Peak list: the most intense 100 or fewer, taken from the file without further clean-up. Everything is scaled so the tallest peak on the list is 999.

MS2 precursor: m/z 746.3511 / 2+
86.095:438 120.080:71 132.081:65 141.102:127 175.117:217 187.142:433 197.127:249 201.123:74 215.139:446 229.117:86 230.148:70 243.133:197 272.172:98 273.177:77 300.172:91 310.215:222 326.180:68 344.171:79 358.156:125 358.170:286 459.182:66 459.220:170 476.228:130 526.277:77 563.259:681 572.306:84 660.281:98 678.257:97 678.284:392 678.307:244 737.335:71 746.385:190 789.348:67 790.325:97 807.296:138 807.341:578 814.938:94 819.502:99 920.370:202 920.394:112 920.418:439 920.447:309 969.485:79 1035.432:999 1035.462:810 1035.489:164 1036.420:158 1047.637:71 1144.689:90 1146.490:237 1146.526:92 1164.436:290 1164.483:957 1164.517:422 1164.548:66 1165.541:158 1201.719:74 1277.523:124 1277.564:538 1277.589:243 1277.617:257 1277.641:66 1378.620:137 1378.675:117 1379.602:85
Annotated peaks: 1035.432 is y8, 1164.483 is y9, 563.259 is y4, 807.341 is y6, 1277.564 is y10, 215.139 is b2, 920.418 is y7, 86.095 is L/I immonium, 187.142 is a2, 678.284 is y5, 197.127 is b2-H2O, 1146.490 is y9-H2O, 310.215 is b3-H2O, 175.117 is y1, 243.133 is internal LE, 1378.620 is y11, 476.228 is y3, 660.281 is y5-H2O, 229.117 is internal DL, 201.123 is internal DL-CO, 737.335 is precursor-H2O 2+
Best candidate: LTLEDLEDSWDR, probability 0.99
Modifications: none
Chemical formula: C64H98N16O25
Theoretical neutral mass: 1490.6889 Da
Error: -0.8 ppm
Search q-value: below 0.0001
Source protein: Pre-mRNA-processing-splicing factor 8 (PRPF8, Q6P2Q9)
Residues: 1403-1414
Measured neutral mass: 1490.688 Da

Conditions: Biological source: Homo sapiens. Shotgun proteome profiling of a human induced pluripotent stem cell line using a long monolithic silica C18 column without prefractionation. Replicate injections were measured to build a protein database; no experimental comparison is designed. Conditions of this sample: material: induced pluripotent stem cells; strain: 32R1-P32. The peptides result from digestion with trypsin. The data come from TripleTOF 5600.